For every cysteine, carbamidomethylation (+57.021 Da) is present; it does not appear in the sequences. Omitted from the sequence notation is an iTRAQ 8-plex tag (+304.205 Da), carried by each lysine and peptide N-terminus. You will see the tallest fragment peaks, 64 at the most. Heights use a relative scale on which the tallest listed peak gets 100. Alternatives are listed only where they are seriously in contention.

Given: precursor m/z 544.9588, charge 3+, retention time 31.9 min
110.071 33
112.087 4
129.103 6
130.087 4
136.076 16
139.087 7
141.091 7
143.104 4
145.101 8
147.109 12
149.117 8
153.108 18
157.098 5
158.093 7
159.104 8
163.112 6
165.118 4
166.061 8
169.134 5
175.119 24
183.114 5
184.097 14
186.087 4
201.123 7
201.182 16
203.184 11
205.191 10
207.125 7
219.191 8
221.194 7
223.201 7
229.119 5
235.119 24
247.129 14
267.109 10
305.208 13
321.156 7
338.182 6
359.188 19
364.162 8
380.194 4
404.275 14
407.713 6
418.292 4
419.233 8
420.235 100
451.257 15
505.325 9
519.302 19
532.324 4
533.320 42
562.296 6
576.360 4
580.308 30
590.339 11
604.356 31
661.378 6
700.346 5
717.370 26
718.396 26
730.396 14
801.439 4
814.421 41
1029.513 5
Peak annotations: 175.119 y1 +R | 338.182 y2 +Y | 580.308 y4 +EL | 717.370 y5 +H | 359.188 y5++ | 814.421 y6 +P | 407.713 y6++ | 1029.513 y8 +NT | 420.235 b1 +D | 533.320 b2 +I | 604.356 b3 +A | 718.396 b4 +N | 158.093 y1-NH3 | 321.156 y2-NH3 | 562.296 y4-H2O | 700.346 y5-NH3 | 801.439 b5-H2O | 505.325 a2 | 576.360 a3 | 186.087 internal-AN | 207.125 internal-PH-CO | 235.119 internal-PH | 267.109 internal-HE | 364.162 internal-PHE | 380.194 internal-HEL | 110.071 imm(H) | 112.087 imm(R-NH3) | 136.076 imm(Y)
Candidate: DIANTPHELYR - secure, 99%
Elemental formula: C65[13C]7H113N20[15N]O22; Precursor mass error: -1.7 ppm; Cleavages seen: 9 of 10; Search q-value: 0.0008

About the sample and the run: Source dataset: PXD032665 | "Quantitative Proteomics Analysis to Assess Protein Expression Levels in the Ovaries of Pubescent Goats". Biological source: Capra hircus. Sample conditions: strain: Anhui white goat; material: ovary; itraq mix: prepubertal and pubertal ovaries. Digested with trypsin. Source instrument: Q Exactive HF.